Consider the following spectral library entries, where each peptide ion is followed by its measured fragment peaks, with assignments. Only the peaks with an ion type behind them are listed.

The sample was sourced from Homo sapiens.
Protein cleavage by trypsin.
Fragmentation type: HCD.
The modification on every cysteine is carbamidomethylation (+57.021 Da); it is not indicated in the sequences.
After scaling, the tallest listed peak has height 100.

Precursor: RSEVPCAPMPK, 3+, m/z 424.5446
472.2526 : 100% (b4)
373.1827 : 79% (b3)
244.1652 : 68% (y2)
444.2559 : 22% (a4)
129.1022 : 19% (y1-H2O)
345.1874 : 18% (a3)
703.3251 : 16% (y6)
543.2957 : 16% (y5)
800.3776 : 16% (b7)
147.1126 : 16% (y1)
226.1545 : 14% (y2-H2O)
329.1276 : 10% (internal PCA)
400.6926 : 10% (b7 2+)
729.3353 : 8% (b6)
258.0905 : 8% (internal PC)
557.2191 : 7% (internal PCAPM)
230.0955 : 6% (internal PC-CO)
130.0862 : 6% (y1-NH3)
236.6329 : 6% (b4 2+)
201.1057 : 5% (internal PM-CO)
375.2067 : 5% (y3)
244.1409 : 5% (b2)
229.0995 : 4% (internal PM)
772.3748 : 4% (a7)
701.3371 : 4% (a6)
426.1781 : 3% (internal PCAP)
How sure: confident, 99%

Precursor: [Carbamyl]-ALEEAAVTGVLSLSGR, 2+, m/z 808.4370
889.5087 : 100% (y9)
788.4612 : 70% (y8)
988.5768 : 66% (y10)
557.2557 : 61% (b5)
486.2185 : 59% (b4)
1059.6149 : 57% (y11)
357.1764 : 53% (b3)
1130.6511 : 44% (y12)
228.1339 : 40% (b2)
1259.6915 : 32% (y13)
628.2922 : 32% (b6)
632.3710 : 25% (y6)
243.1335 : 20% (internal LE)
259.0919 : 20% (internal EE)
519.2874 : 20% (y5)
372.1759 : 19% (internal LEE)
330.1294 : 15% (internal EEA)
319.1720 : 13% (y3)
443.2124 : 12% (internal LEEA)
1388.7382 : 10% (y14)
432.2561 : 10% (y4)
232.1404 : 10% (y2)
731.4391 : 9% (y7)
871.4978 : 7% (y9-H2O)
727.3619 : 7% (b7)
241.0826 : 7% (internal EE-H2O)
984.5009 : 6% (b10)
175.1185 : 6% (y1)
200.1391 : 5% (a2)
401.1661 : 5% (internal EEAA)
215.1386 : 4% (internal LE-CO)
1112.6488 : 4% (y12-H2O)
How sure: confident, 99%

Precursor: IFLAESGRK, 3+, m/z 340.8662
120.0812 : 100% (imm. F)
233.1652 : 99% (a2)
647.3480 : 89% (y6)
447.2682 : 46% (y4)
576.3110 : 44% (y5)
261.1603 : 29% (b2)
157.1339 : 26% (internal LA-CO)
129.1026 : 17% (y1-H2O)
185.1288 : 16% (internal LA)
558.3002 : 10% (y5-H2O)
173.0922 : 7% (internal AE-CO)
360.2368 : 7% (y3)
760.4310 : 6% (y7)
201.0877 : 6% (internal AE)
629.3389 : 5% (y6-H2O)
147.1133 : 5% (y1)
380.7194 : 5% (y7 2+)
301.1649 : 4% (internal SGR)
130.0865 : 4% (y1-NH3)
324.1776 : 4% (y6 2+)
332.1970 : 3% (internal FLA)
How sure: confident, 99%